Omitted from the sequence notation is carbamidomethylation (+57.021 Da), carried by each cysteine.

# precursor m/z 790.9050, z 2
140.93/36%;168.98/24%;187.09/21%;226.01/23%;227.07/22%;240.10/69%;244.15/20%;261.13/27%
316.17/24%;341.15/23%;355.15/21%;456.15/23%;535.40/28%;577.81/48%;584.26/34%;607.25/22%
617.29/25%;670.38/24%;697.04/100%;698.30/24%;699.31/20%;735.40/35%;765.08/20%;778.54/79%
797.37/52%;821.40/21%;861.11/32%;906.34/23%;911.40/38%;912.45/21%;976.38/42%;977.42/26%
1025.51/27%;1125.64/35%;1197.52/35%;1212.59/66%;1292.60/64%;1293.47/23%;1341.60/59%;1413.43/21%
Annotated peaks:
584.26,y5
698.30,y6 +N
797.37,y7 +V
911.40,y8 +N
1125.64,y10 +TL
1212.59,y11 +S
607.25,y11^2
1341.60,y12 +E
168.98,b2 +PA
240.10,b3 +A
456.15,b5 +ES
670.38,b7 +TL
1292.60,b13-NH3
140.93,a2
341.15,a4
912.45,y8 M+1
1293.47,b13-NH3 M+1
Candidate: PAAESTLNVNPSQPR, almost certain
Mods: none | Molecular formula: C66H109N21O24 | Calculated monoisotopic mass: 1579.7954 Da | Error: +0.0 ppm | From protein: Serine/threonine protein kinase (Tery_2829, Q110S1) | Location: 287-301 | Observed mass: 1579.795 Da | Residues whose order the peaks leave open: P1-A2, T6-L7, P11-R15

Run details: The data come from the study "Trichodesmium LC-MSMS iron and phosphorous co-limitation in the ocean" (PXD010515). Organism of origin: Trichodesmium erythraeum IMS101. Experimental condition: strain: IMS101. Peptides were produced with trypsin as the protease. These spectra were measured on Orbitrap Fusion. The fragment scans are low resolution (about ±0.5 m/z).